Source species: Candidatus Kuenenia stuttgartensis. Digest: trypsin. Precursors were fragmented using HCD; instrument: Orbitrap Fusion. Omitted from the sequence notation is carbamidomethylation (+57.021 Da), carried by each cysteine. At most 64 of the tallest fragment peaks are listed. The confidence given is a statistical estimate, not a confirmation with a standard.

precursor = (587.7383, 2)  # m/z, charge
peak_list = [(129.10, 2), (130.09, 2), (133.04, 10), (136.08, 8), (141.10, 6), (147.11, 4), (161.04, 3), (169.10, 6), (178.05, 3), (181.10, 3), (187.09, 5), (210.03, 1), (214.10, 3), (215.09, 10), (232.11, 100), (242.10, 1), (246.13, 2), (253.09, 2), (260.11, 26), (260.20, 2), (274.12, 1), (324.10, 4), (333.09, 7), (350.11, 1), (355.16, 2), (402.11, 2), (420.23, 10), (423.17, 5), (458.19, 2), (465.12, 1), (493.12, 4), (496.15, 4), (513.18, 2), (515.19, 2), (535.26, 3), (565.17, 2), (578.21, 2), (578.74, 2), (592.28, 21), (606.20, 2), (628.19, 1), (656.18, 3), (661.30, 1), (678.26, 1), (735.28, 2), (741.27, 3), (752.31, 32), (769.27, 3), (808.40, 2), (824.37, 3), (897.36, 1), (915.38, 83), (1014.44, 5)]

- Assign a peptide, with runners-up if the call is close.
  CVYCGDCIK (99%)

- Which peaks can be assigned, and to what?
  147.11 -> y1 | 260.20 -> y2 | 420.23 -> y3 | 535.26 -> y4 | 592.28 -> y5 | 752.31 -> y6 | 915.38 -> y7 | 458.19 -> y7^2 | 1014.44 -> y8 | 260.11 -> b2 | 423.17 -> b3 | 129.10 -> y1-H2O | 130.09 -> y1-NH3 | 735.28 -> y6-NH3 | 897.36 -> y7-H2O | 242.10 -> b2-H2O | 133.04 -> a1 | 232.11 -> a2 | 578.74 -> precursor-H2O^2 | 246.13 -> internal CI-CO | 274.12 -> internal CI | 324.10 -> internal YC | 333.09 -> internal CGD | 493.12 -> internal CGDC | 496.15 -> internal YCGD | 136.08 -> immonium Y

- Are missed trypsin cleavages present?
  Missed sites: 0.

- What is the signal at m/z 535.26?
  The ion y4 accounts for m/z 535.26: the last 4 residues (DCIK), charge 1+.

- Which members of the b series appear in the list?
  b2 and b3.

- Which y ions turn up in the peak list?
  y1, y2, y3, y4, y5, y6, y7 and y8.